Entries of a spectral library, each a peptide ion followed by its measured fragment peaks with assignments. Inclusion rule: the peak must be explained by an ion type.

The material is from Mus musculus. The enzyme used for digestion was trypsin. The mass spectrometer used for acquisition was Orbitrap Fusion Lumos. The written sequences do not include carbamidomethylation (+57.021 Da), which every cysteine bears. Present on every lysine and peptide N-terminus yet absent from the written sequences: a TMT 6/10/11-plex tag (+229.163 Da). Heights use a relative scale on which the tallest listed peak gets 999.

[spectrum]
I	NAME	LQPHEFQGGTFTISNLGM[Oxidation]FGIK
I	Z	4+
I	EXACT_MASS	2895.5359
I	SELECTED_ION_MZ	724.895
# mz	norm. int.	annotation
120.081	488	imm(F)
202.083	92	int. SN
205.065	88	int. GM[Oxidation]
207.124	51	int. PH-CO
228.135	48	int. NL
230.171	414	whole tag
231.113	75	int. TF-H2O
235.119	50	int. PH
249.124	68	int. TF
315.260	57	a1
343.255	158	b1
353.217	284	b4^2
376.277	999	y1
417.738	583	b5^2
471.314	599	b2
489.361	296	y2
491.272	249	b6^2
546.382	851	y3
555.302	398	b7^2
568.367	57	b3
583.813	232	b8^2
603.812	56	b9-NH3^2
612.323	307	b9^2
653.842	741	b10-H2O^2
662.847	295	b10^2
677.430	68	a4
693.451	540	y4
705.426	258	b4
727.377	142	b11-H2O^2
736.382	162	b11^2
776.488	130	y5-CH4SO
777.900	557	b12-H2O^2
786.905	120	b12^2
806.475	77	a5
833.510	359	y6-CH4SO
834.468	268	b5
877.959	53	b14-H2O^2
878.459	90	b14-NH3^2
897.508	88	y6
981.536	149	b6
1109.594	98	b7
Confidence in the match: 99%

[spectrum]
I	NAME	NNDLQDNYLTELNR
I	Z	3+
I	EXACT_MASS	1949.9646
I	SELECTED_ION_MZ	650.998
# mz	norm. int.	annotation
136.076	999	imm(Y)
158.093	175	y1-NH3
175.119	728	y1
230.170	496	whole tag
272.136	151	y2-NH3
402.247	139	y3
458.257	148	b2
531.289	87	y4
573.283	955	b3
632.337	420	y5
686.368	443	b4
745.423	143	y6
814.426	117	b5
912.432	77	b6-NH3
929.454	190	b6
1043.497	106	b7
Confidence in the match: 99%

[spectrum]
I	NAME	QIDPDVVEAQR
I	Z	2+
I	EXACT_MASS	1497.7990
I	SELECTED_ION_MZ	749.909
# mz	norm. int.	annotation
158.092	68	y1-NH3
175.119	380	y1
200.103	68	int. AQ
201.087	43	int. EA
213.087	134	int. DP
230.170	749	whole tag
286.151	58	y2-NH3
303.178	34	y2
312.156	136	int. PDV
330.234	176	a1
357.189	44	y3-NH3
358.229	368	b1
374.215	245	y3
411.224	60	int. PDVV
443.319	33	a2
471.314	113	b2
540.266	48	int. PDVVE
586.340	554	b3
602.327	51	y5
611.305	33	int. PDVVEA
701.395	339	y6
798.420	370	b5
897.488	135	b6
913.474	999	y8
1028.503	35	y9
1141.584	57	y10
Confidence in the match: 99%